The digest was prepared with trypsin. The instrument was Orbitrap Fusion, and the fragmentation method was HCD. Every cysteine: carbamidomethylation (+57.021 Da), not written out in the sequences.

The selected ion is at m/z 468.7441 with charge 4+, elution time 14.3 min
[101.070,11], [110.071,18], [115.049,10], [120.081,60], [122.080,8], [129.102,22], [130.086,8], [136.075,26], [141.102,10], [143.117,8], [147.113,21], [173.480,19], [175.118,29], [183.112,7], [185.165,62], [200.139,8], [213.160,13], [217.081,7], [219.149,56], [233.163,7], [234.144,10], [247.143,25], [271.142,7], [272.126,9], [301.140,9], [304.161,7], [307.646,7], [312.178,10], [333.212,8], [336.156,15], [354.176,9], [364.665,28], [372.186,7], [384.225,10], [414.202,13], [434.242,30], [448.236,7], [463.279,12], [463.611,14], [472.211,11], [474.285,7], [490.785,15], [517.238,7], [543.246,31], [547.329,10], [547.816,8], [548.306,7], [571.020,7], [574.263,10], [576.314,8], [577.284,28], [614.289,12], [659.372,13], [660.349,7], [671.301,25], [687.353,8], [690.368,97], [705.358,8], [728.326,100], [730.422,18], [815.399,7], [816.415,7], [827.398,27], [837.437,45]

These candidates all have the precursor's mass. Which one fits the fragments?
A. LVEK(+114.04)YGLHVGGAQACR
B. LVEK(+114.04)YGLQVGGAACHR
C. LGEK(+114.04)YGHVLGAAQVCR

B fits best. Looking at matched b and y ions, we get 2 for A, 14 for B and 2 for C.

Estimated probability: 99%
Fragment annotation: {"y1": 175.12, "y2": 312.18, "y3": 472.21, "y4": 543.25, "y4^2": 272.13, "y5": 614.29, "y5^2": 307.65, "y6": 671.30, "y6^2": 336.16, "y7": 728.33, "y7^2": 364.67, "y8": 827.40, "y8^2": 414.20, "b2": 213.16, "a2": 185.17, "internal K(+114.04)YGL": 576.31, "Imm-Q": 101.07, "Imm-H": 110.07, "Imm-Y": 136.08}
Looks chimeric with: VFIEDVSK, 2+, precursor 468.76. Ions: y1 147.11, y2 234.14, b2 247.14, y3 333.21, y5 577.28, y6 690.37, y7 837.44